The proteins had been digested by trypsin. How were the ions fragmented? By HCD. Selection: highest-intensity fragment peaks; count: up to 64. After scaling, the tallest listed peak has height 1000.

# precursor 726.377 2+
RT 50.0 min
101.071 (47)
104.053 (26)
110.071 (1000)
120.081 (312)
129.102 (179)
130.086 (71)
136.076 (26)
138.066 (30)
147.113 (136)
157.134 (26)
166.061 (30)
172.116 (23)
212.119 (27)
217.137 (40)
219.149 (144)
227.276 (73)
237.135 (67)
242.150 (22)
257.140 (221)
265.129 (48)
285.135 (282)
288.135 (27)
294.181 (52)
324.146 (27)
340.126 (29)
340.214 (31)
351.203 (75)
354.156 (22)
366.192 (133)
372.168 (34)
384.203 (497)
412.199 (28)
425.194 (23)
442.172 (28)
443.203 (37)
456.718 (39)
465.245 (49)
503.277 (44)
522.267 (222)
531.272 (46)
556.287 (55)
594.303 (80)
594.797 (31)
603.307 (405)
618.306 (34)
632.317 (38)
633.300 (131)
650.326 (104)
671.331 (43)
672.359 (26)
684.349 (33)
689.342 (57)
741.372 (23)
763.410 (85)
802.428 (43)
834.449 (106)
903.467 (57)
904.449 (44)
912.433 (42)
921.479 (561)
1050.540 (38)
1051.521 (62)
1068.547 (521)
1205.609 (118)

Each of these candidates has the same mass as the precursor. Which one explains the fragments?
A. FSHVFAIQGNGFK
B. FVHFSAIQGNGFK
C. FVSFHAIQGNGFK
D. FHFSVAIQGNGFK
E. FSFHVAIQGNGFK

B

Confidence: 99%
Peak annotations: 110.071 [immonium H]; 921.479 [y9]; 1068.547 [y10]; 384.203 [b3]; 603.307 [y11++]; 120.081 [immonium F]; 285.135 [internal HF]; 522.267 [y5]; 257.140 [internal HF-CO]; 129.102 [y1-H2O]; 219.149 [a2]; 147.113 [y1]; 366.192 [b3-H2O]; 633.300 [y6-NH3]; 1205.609 [y11]; 834.449 [y8]; 650.326 [y6]; 763.410 [y7]; 594.303 [y11-H2O++]; 351.203 [y3]; 130.086 [y1-NH3]; 237.135 [internal VH]; 1051.521 [y10-NH3]; 903.467 [y9-H2O]; 689.342 [b6]; 294.181 [y2]; 465.245 [y4]; 101.071 [immonium Q]; 531.272 [b4]; 503.277 [a4]; 904.449 [y9-NH3]; 671.331 [b6-H2O]; 802.428 [b7]; 1050.540 [y10-H2O]; 443.203 [internal HFSA]; 618.306 [b5]; 372.168 [internal HFS]; 594.797 [y11-NH3++]; 242.150 [internal IQ]; 354.156 [internal HFS-H2O]